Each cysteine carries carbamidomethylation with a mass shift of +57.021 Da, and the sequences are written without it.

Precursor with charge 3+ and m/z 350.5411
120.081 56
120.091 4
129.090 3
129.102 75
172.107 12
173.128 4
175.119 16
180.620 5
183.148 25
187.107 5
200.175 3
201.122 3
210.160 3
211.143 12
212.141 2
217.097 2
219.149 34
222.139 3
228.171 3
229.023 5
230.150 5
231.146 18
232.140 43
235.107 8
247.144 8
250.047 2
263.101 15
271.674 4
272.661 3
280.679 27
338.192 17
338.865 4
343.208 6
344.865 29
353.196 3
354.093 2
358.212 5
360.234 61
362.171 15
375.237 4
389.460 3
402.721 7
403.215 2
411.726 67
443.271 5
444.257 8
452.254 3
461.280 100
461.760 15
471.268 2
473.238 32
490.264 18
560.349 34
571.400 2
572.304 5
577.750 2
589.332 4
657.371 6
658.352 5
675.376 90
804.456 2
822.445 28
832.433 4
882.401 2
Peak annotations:
120.081 imm(F)
172.107 y3-NH3^2
173.128 internal VT-CO
175.119 y1
180.620 y3^2
200.175 a2
201.122 internal VT
210.160 b2-H2O
211.143 b2-NH3
219.149 internal VF-CO
222.139 y4-H2O^2
228.171 b2
230.150 internal TK
231.146 y4^2
232.140 y2
235.107 internal FD-CO
247.144 internal VF
263.101 internal FD
271.674 y5-H2O^2
280.679 y5^2
338.192 y6^2
343.208 y3-NH3
344.865 precursor-NH3^3
358.212 b3-NH3
360.234 y3
362.171 internal VFD
375.237 b3
402.721 y7-H2O^2
403.215 y7-NH3^2
411.726 y7^2
443.271 y4-H2O
444.257 y4-NH3
452.254 y8-H2O^2
461.280 y4
473.238 b4-NH3
490.264 b4
560.349 y5
572.304 b5-NH3
589.332 b5
657.371 y6-H2O
658.352 y6-NH3
675.376 y6
822.445 y7
Ranking:
* KVFDVTKGR (confidence 99%)
Monoisotopic mass: 1048.6029 Da | Explained intensity: 83% | Bond coverage: 7 of 8 | Source protein: Membrane-associated progesterone receptor component 1 (PGRMC1, O00264) | Stretches of unproven order: K1-V2

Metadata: Species: Homo sapiens. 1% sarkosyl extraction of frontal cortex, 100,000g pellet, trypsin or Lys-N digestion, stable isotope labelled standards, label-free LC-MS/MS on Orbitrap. Conditions of this sample: material: frontal cortex; clinical group: Alzheimer's disease. Protease for the digest: Lys-N. Peptides were fragmented with HCD and the spectra were recorded on Orbitrap Eclipse.